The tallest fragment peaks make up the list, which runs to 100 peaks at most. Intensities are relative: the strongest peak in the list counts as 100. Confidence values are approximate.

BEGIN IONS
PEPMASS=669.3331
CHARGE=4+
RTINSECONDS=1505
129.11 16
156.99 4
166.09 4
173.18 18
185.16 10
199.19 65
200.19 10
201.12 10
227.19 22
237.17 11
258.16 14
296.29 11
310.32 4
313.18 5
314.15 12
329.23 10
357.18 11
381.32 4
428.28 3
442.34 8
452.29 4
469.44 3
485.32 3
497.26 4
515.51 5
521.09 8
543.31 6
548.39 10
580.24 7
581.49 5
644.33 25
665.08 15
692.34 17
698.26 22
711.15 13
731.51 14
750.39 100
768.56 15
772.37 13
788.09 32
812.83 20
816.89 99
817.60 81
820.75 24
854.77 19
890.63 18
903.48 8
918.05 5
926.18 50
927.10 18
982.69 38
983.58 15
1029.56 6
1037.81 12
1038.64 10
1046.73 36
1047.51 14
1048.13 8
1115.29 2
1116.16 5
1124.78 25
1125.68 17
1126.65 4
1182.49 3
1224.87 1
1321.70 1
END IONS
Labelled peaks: 543.31 y5, 772.37 y7 +TQ, 903.48 y8 +M, 452.29 y8^2, 711.15 y12^2, 768.56 y13^2 +D, 890.63 y15^2 +ED, 926.18 y16^2 +A, 982.69 y17^2 +L, 1046.73 y18^2 +Q, 698.26 y18^3, 1124.78 y20^2 +GV, 750.39 y20^3, 788.09 y21^3 +L, 816.89 y22^3 +S, 854.77 y23^3 +L, 227.19 b2 +LL, 314.15 b3 +S, 156.99 y1-H2O, 296.29 b3-H2O, 199.19 a2, 665.08 precursor-H2O^4
Putative IDs:
1) LLSLGVQLAEDDRHSHMTQGHSSR, very strong
Modified residues: none
Calculated mass: 2673.3041 Da
Matched intensity: 56%
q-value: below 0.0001
Protein: Paternally-expressed gene 3 protein (Peg3, Q3URU2)
Location: 129-152
Taxon: Mus musculus

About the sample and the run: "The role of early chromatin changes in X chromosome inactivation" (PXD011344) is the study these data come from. Material from Mus musculus was analysed. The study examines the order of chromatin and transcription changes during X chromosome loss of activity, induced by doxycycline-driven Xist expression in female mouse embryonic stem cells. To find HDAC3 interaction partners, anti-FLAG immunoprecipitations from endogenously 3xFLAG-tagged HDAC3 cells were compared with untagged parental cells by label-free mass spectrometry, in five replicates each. Sample details: strain: TX1072 female embryonic stem cell line or derived clone; material: embryonic stem cell nuclear extract; extract: anti-FLAG immunoprecipitation, on-bead digest. Digestion: trypsin. Note that the data were acquired on Orbitrap Fusion with HCD fragmentation. Fragment masses are of low resolution, good to about 0.5 m/z.